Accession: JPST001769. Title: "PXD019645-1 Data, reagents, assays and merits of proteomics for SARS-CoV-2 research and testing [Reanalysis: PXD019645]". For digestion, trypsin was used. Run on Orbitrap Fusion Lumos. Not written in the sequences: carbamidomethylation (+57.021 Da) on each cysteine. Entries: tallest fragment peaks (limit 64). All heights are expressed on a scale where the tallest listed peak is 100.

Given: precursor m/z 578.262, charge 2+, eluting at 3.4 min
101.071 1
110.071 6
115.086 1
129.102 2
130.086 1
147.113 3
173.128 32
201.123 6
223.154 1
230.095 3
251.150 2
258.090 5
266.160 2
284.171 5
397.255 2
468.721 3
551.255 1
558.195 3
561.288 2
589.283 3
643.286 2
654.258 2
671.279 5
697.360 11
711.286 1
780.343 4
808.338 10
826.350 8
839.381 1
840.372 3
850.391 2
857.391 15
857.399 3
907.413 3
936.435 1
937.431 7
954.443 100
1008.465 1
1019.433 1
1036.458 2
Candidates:
* HLNSHFNGET [0.90]
Calculated mass: 1154.5105 Da
Share of listed intensity explained: 9%
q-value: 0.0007
Measured neutral mass: 1154.509 Da
Interpreted peaks: imm H 110.071 | b8 907.413 | b5 589.283 | b7 850.391 | b9 1036.458 | b2 251.150 | a5 561.288 | a2 223.154 | a9 1008.465 | b9-NH3 1019.433
Likely also present: TVPCGNELHK (2+), giving y1 147.113 | b2 201.123 | y2 284.171 | y3 397.255 | y6 697.360 | y7 857.391 | y8 954.443